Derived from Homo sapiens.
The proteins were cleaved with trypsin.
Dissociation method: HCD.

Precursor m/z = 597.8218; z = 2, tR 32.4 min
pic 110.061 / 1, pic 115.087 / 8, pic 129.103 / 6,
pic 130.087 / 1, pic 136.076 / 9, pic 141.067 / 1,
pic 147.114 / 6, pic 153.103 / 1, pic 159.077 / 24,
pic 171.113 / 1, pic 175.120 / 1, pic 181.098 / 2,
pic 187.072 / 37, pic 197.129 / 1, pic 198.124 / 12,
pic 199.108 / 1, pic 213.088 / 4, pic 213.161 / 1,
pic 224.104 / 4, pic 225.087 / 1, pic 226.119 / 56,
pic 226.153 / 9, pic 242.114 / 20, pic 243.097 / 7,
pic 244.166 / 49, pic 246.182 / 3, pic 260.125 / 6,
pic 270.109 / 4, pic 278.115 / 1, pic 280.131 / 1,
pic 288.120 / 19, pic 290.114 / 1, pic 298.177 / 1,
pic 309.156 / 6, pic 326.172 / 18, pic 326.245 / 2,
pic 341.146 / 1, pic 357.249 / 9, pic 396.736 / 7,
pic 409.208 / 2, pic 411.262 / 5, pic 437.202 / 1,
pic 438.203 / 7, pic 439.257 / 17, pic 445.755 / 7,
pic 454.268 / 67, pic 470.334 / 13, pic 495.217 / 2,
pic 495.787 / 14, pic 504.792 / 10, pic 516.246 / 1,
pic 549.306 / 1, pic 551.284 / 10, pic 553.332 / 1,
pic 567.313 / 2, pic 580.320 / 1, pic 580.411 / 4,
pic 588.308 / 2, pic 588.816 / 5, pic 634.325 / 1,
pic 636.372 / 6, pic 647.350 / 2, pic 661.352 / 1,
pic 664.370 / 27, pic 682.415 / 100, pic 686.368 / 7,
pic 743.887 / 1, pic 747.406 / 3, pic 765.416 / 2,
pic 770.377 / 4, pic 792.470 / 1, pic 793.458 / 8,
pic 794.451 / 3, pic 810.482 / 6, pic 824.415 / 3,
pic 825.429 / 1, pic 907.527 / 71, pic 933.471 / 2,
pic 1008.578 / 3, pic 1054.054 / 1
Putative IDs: {"DATPQPDILPK": "high"}
Molecular formula: C53H87N13O18 | Calculated mass: 1193.6292 Da | Share of listed intensity explained: 81% | Protein match: Zinc finger protein 114 (ZNF114, Q8NC26) | Protein positions: 55-65 | Observed mass: 1193.629 Da | Order not fixed by the main ion series: D1-A2, P6-D7
Identified fragments:
| m/z | ion |
|---|---|
| 147.114 | y1 |
| 244.166 | y2 |
| 357.249 | y3 |
| 470.334 | y4 |
| 682.415 | y6 |
| 810.482 | y7 |
| 907.527 | y8 |
| 454.268 | y8²⁺ |
| 1008.578 | y9 |
| 504.792 | y9²⁺ |
| 187.072 | b2 |
| 288.120 | b3 |
| 129.103 | y1-H2O |
| 130.087 | y1-NH3 |
| 792.470 | y7-H2O |
| 396.736 | y7-H2O²⁺ |
| 445.755 | y8-NH3²⁺ |
| 495.787 | y9-H2O²⁺ |
| 270.109 | b3-H2O |
| 495.217 | b5-H2O |
| 933.471 | b9-H2O |
| 159.077 | a2 |
| 260.125 | a3 |
| 588.816 | prec-H2O²⁺ |
| 171.113 | internal TP-CO |
| 181.098 | internal TP-H2O |
| 198.124 | internal PQ-CO |
| 199.108 | internal TP |
| 213.088 | internal PD |
| 226.119 | internal PQ |
| 326.172 | internal PDI |
| 341.146 | internal QPD |
| 438.203 | internal PQPD |
| 439.257 | internal PDIL |
| 551.284 | internal PQPDI |
| 664.370 | internal PQPDIL |